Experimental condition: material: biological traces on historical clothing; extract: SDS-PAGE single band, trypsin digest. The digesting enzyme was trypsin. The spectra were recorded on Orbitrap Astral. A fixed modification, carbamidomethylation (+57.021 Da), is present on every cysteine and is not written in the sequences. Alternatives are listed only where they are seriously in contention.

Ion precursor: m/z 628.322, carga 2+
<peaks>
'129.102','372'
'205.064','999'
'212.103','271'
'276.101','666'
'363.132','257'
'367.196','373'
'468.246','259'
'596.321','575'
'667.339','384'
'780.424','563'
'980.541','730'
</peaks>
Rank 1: M(+15.99)GASILAQTYGK - secure
Modifications: oxidation on M1; Molecular formula: C54H90N14O18S; Theoretical neutral mass: 1254.6278 Da; Share of listed intensity explained: 100%; Backbone bonds with an ion: 7 of 11; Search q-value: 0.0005; Precursor neutral mass: 1254.629 Da; Residues the ladder does not order: M1-G2, A7-Q8, Y10-K12
Ion assignments: 367.196 [y3+ +YGK]; 468.246 [y4+ +T]; 667.339 [y6+ +AQ]; 780.424 [y7+ +L]; 980.541 [y9+ +SI]; 205.064 [b2+ +M(+15.99)G]; 276.101 [b3+ +A]; 363.132 [b4+ +S]; 129.102 [y1-H2O+]; 212.103 [b3-CH4SO+]; 596.321 [p-CH4SO++]